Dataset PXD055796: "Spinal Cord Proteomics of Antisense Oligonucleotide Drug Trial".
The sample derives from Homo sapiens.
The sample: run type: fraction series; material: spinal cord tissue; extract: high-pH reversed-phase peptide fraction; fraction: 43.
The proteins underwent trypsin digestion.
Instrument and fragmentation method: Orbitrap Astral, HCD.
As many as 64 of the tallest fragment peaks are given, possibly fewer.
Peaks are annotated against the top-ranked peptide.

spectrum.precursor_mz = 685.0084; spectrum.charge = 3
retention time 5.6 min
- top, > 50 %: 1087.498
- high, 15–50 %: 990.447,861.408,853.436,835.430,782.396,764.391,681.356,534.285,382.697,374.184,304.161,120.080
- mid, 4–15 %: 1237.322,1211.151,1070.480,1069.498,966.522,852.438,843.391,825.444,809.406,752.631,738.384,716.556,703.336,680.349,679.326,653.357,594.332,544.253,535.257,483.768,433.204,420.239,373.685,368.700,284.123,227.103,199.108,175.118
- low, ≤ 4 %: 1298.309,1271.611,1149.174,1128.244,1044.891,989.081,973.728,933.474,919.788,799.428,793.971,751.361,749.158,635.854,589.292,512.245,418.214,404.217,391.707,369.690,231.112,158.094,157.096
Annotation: 175.118 is y1+ | 304.161 is y2+ | 433.204 is y3+ | 589.292 is y5+ | 703.336 is y6+ | 861.408 is y8+ | 990.447 is y9+ | 1087.498 is y10+ | 544.253 is y10++ | 1271.611 is y12+ | 420.239 is b1+ | 534.285 is b2+ | 681.356 is b3+ | 782.396 is b4+ | 853.436 is b5+ | 966.522 is b6+ | 158.094 is y1-NH3+ | 843.391 is y8-H2O+ | 1069.498 is y10-H2O+ | 1070.480 is y10-NH3+ | 751.361 is y14-H2O++ | 764.391 is b4-H2O+ | 835.430 is b5-H2O+ | 653.357 is a3+ | 825.444 is a5+ | 679.326 is precursor-NH3+++ | 157.096 is internal GV | 199.108 is internal PE-CO | 227.103 is internal PE | 284.123 is internal PEG | 120.080 is imm F
ID: (tmtpro)-DNFTAIPEGTNGVEER (firm)
Chemical formula: C81[13C]7H138N22[15N]2O32
Theoretical neutral mass: 2052.0085 Da
Precursor mass error: -2.5 ppm
Explained intensity: 69%
Protein: Dihydropyrimidinase-related protein 3 (DPYSL3, Q14195)
Measured neutral mass: 2052.003 Da